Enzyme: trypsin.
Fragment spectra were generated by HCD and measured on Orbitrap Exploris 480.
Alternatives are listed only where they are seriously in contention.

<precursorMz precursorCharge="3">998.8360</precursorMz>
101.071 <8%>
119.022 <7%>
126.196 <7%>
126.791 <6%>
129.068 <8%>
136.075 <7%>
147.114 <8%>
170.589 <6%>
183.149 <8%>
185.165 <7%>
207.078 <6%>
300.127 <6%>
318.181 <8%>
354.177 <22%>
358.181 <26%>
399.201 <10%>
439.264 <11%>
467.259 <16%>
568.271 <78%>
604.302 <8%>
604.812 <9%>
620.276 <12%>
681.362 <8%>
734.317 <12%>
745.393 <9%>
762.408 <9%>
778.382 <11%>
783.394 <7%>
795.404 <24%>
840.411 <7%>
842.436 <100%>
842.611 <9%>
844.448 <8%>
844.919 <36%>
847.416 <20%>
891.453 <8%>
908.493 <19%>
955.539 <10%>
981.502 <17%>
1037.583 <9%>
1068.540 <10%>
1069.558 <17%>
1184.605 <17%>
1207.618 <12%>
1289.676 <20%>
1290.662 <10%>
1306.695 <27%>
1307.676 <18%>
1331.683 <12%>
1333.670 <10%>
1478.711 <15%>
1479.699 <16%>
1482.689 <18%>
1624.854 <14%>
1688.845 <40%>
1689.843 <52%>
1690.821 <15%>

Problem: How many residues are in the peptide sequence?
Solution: It has 29 residues.

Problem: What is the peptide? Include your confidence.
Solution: GAGPALNDVIGNQVPIM(ox)FDNLPSSSSHIK, confident

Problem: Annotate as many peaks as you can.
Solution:
* 147.114 = y1+
* 745.393 = y7+
* 842.436 = y8+
* 955.539 = y9+
* 1069.558 = y10+
* 1184.605 = y11+
* 1331.683 = y12+
* 1478.711 = y13+
* 1688.845 = y15+
* 844.919 = y15++
* 129.068 = b2+
* 354.177 = b5+
* 467.259 = b6+
* 795.404 = b9+
* 908.493 = b10+
* 1207.618 = b13+
* 1306.695 = b14+
* 1624.854 = y15-CH4SO+
* 778.382 = b9-NH3+
* 891.453 = b10-NH3+
* 1289.676 = b14-NH3+
* 101.071 = a2+
* 358.181 = int(PIM(ox))
* 399.201 = int(GNQV)
* 1689.843 = y15+ iso1

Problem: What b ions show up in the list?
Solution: b2, b5, b6, b9, b10, b13 and b14.

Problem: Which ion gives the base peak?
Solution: It is y8+ at m/z 842.436: the last 8 residues (PSSSSHIK), charge 1+.